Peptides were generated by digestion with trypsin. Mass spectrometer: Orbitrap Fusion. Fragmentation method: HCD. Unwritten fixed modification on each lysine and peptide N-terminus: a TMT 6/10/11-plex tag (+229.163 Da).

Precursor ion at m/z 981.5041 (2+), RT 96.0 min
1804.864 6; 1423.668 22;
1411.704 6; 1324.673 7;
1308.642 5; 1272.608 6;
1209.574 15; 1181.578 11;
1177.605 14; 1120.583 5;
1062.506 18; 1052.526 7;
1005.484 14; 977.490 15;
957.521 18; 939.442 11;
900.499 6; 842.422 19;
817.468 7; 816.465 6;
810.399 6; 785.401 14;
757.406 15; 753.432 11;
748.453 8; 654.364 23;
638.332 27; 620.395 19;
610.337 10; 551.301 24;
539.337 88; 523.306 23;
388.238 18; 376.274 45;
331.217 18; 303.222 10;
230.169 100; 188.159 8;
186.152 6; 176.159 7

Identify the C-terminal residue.
It is lysine (K).

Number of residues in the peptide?
The peptide is 13 residues long.

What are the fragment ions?
376.274 (y1), 539.337 (y2), 654.364 (y3), 753.432 (y4), 900.499 (y5), 957.521 (y6), 1120.583 (y7), 1177.605 (y8), 1324.673 (y9), 1411.704 (y10), 331.217 (b1), 388.238 (b2), 551.301 (b3), 638.332 (b4), 785.401 (b5), 842.422 (b6), 1005.484 (b7), 1062.506 (b8), 1209.574 (b9), 1308.642 (b10), 1423.668 (b11), 303.222 (a1), 523.306 (a3), 610.337 (a4), 757.406 (a5), 977.490 (a7), 1181.578 (a9), 230.169 (tag ion)

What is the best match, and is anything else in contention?
TGYSFGYGFVDYK
Confidence: 0.99

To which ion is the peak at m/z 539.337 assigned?
What appears at m/z 539.337 is y2, namely the last 2 residues (YK), charge 1+.

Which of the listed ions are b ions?
b1, b2, b3, b4, b5, b6, b7, b8, b9, b10 and b11.

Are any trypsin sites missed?
It has none.